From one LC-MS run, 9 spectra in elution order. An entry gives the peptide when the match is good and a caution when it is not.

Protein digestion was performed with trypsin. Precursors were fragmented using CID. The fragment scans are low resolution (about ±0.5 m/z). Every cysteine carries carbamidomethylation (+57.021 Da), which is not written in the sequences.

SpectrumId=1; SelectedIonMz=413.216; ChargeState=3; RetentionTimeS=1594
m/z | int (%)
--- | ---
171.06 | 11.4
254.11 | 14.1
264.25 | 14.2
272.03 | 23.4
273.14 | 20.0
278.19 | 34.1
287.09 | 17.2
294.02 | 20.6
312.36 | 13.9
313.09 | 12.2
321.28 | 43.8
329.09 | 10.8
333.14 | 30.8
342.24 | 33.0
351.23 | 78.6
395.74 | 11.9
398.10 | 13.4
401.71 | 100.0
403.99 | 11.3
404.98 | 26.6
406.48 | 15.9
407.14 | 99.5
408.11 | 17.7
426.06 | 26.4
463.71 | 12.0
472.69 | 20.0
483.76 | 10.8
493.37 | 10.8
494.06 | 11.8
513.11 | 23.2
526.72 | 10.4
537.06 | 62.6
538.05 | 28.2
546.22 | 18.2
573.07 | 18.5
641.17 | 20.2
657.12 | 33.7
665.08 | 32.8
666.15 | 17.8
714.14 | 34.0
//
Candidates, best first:
1. RPATFQQDFK (98%)
Peak identities:
351.23 → b6++
537.06 → y4
278.19 → b5-H2O++
342.24 → b6-H2O++
665.08 → y5
333.14 → y5++
538.05 → y4 M+1
426.06 → b4
294.02 → y2
472.69 → b8++
573.07 → b5
546.22 → b9++
666.15 → y5 M+1
287.09 → b5++
406.48 → y6++
254.11 → b2
463.71 → b8-H2O++

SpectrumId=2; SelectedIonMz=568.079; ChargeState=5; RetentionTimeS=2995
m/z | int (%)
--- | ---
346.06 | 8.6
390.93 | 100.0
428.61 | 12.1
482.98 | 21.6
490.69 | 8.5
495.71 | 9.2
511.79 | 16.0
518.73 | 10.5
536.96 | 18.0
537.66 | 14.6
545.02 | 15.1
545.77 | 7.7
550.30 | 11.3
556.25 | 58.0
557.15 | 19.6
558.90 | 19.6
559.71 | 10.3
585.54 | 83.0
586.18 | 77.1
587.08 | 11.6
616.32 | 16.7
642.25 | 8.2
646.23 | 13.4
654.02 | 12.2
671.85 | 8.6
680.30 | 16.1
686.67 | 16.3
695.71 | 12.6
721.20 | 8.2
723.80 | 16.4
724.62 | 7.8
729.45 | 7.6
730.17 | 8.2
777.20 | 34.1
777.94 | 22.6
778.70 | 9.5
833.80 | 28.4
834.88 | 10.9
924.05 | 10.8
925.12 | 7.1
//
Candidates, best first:
1. ADVHEPEVIVDSVYLPPGPDHNSHGR (90%)
Peak identities:
586.18 → y11++
777.20 → b14++
833.80 → b15++
723.80 → y13++
646.23 → b12++
695.71 → b13++
924.05 → y17++
495.71 → b9++

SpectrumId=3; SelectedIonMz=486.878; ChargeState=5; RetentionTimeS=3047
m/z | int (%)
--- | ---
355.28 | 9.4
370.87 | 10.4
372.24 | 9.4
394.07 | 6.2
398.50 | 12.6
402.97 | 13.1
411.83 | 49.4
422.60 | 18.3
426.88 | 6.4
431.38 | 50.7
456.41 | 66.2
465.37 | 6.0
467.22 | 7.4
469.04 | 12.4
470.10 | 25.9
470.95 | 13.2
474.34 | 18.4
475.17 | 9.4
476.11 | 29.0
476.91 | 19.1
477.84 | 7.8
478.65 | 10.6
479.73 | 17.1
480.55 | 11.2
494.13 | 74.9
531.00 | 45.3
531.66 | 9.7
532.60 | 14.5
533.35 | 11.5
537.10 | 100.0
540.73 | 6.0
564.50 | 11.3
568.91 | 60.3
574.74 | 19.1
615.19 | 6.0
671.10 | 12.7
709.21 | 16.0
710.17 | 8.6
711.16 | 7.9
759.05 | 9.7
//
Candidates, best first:
1. GTLRPLAIELTRPPGN[+0.9840]GKPQWK (50%)
2. something unlisted (50%)
Peak identities:
537.10 → y14+++
494.13 → y13+++
456.41 → y12+++
411.83 → b8++
355.28 → b7++

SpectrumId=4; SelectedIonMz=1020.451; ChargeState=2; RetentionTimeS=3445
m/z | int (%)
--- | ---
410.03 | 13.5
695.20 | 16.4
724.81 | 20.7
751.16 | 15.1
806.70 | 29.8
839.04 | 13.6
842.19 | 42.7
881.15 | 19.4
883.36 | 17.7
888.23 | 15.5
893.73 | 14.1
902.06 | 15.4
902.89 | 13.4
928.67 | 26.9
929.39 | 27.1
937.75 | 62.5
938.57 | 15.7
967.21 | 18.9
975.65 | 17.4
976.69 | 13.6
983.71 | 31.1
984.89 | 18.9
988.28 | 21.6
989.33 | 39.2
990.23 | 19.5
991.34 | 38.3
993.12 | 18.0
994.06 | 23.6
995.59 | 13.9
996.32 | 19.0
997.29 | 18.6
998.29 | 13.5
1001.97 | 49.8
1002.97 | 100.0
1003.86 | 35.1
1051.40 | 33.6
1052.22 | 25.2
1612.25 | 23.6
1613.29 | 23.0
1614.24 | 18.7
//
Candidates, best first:
1. EGAVAPIKDQGSCGSCWAF (80%)
2. something unlisted (20%)
Peak identities:
842.19 → y15++
410.03 → b5-H2O

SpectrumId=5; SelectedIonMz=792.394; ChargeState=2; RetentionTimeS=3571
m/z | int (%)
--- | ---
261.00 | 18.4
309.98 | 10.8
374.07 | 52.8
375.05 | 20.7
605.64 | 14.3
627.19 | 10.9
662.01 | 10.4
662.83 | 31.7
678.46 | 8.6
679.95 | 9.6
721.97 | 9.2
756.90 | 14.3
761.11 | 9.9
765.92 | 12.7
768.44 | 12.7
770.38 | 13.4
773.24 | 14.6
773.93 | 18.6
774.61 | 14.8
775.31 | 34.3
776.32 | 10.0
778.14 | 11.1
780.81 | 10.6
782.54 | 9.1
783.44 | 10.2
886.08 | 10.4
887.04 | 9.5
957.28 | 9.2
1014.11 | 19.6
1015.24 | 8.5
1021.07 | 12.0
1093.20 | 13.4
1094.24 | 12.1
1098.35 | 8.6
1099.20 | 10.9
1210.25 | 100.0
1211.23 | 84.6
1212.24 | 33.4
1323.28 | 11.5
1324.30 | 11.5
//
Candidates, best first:
1. M[+15.9949]ILPVGASSFSEAMK (70%)
2. something unlisted (30%)
Peak identities:
1210.25 → y12
1211.23 → y12 M+1
374.07 → b3
662.83 → y13++
1014.11 → y10
261.00 → b2
605.64 → y12++
1323.28 → y13
1324.30 → y13 M+1
627.19 → b6
886.08 → y8
783.44 → precursor-H2O++
957.28 → y9
1015.24 → y10 M+1

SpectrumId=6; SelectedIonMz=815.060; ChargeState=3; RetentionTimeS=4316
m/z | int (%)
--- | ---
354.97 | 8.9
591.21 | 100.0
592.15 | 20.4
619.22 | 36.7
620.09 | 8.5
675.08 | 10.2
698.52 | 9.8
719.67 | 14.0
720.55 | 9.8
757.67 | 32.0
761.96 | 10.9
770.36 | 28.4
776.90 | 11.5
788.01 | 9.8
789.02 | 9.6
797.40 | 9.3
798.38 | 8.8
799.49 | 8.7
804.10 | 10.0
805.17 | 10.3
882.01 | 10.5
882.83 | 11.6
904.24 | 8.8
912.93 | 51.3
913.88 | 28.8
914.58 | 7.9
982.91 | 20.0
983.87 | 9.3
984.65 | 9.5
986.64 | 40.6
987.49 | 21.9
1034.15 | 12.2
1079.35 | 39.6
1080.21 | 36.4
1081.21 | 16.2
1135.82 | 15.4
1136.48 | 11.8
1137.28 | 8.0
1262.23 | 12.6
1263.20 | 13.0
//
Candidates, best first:
1. TAIWFWVTEQPPKPSCHEVM (99%)
Peak identities:
591.21 → y10++
912.93 → y15++
986.64 → y16++
1079.35 → y17++
619.22 → b5
757.67 → y18+++
770.36 → y13++
1135.82 → y18++
719.67 → y12++ or b12-H2O++
761.96 → y6 or y13-NH3++
805.17 → b6
675.08 → y5
904.24 → b7
620.09 → b5 M+1

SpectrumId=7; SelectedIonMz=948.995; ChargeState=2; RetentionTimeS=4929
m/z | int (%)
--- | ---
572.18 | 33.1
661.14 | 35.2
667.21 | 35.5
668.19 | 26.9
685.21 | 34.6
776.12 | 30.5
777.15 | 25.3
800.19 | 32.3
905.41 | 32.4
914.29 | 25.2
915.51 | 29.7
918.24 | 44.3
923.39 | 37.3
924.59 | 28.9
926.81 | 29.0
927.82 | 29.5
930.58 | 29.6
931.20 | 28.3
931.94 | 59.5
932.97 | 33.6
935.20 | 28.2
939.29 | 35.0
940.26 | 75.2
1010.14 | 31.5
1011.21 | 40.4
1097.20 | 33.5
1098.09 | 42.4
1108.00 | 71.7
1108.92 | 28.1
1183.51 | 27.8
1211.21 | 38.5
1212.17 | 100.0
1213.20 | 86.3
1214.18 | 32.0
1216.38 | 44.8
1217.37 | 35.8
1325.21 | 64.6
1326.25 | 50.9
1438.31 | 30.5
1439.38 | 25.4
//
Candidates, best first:
1. TPLFLLN[+0.9840]SAYDSWQIK (70%)
2. TPLFLLNSAYDSWQ[+0.9840]IK (15%)
Localization is not certain.
Peak identities for the first candidate:
1212.17 → y10
1213.20 → y10 M+1
1325.21 → y11
1326.25 → y11 M+1
667.21 → b6-H2O
661.14 → y5
939.29 → y7
685.21 → b6
1097.20 → y9
572.18 → b5
800.19 → b7
1010.14 → y8
1438.31 → y12
776.12 → y6
1439.38 → y12 M+1

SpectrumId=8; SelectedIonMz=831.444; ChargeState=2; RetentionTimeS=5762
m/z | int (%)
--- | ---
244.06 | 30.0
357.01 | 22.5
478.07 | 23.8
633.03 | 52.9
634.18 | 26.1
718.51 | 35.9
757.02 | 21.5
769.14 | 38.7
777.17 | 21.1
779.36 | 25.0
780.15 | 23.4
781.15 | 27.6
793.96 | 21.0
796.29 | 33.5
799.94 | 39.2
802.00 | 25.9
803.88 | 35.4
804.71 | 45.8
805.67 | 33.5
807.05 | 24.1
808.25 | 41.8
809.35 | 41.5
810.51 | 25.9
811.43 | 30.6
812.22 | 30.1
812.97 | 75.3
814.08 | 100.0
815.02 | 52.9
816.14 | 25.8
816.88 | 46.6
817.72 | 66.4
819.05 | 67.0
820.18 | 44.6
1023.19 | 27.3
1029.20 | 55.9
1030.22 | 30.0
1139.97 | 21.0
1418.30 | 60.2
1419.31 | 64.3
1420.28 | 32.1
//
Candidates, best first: no reliable match

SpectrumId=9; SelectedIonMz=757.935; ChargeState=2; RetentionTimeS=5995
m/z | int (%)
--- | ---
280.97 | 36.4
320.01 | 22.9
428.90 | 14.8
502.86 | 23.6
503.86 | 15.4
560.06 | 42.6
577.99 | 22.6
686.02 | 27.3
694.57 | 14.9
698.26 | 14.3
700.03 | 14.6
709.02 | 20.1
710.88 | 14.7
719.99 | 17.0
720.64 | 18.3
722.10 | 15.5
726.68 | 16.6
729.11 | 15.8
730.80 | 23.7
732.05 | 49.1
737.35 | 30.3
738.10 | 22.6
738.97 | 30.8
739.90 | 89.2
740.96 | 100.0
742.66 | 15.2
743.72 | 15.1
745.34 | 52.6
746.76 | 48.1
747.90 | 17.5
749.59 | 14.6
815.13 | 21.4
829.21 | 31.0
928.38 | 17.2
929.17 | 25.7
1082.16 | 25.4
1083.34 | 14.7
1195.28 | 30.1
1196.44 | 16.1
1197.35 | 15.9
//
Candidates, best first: no peptide assigned